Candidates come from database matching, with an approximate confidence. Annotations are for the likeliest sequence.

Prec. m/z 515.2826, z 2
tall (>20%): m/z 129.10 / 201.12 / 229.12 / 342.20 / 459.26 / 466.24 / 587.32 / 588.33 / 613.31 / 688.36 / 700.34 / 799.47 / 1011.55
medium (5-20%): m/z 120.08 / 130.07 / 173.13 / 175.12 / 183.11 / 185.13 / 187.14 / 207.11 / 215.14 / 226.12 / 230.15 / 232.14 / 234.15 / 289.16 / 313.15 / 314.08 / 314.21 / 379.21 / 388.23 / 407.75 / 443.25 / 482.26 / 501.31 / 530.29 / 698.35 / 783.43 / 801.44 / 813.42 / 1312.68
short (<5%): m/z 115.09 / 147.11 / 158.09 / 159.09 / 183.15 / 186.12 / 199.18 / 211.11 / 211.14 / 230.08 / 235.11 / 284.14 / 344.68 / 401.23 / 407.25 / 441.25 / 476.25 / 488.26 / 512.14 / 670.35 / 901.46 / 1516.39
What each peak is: 147.11: y1; 234.15: y2; 459.26: y4; 530.29: y5; 587.32: y6; 688.36: y7; 344.68: y7++; 801.44: y8; 401.23: y8++; 229.12: b2; 342.20: b3; 443.25: b4; 129.10: y1-H2O; 441.25: y4-H2O; 670.35: y7-H2O; 783.43: y8-H2O; 211.11: b2-H2O; 482.26: b5-H2O; 201.12: a2; 314.21: a3; 187.14: internal LT-CO; 215.14: internal LT; 226.12: internal PQ; 313.15: internal PQS
Best hit: [Formyl]-SILTGAPQSK
Chance of being right: 0.70
Other possibilities: S[Formyl]ILTGAPQSK (confidence 0.20)
Too few site-determining ions to place the modification firmly.
Neutral mass: 1028.551 Da

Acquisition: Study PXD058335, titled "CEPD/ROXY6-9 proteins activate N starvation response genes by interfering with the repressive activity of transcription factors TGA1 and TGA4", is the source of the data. Source organism: Arabidopsis thaliana. The proteins were cleaved with trypsin. Acquisition instrument: Q Exactive HF. Peaks come from MaxQuant's processed lists, in which most multiply charged fragments are given as 1+.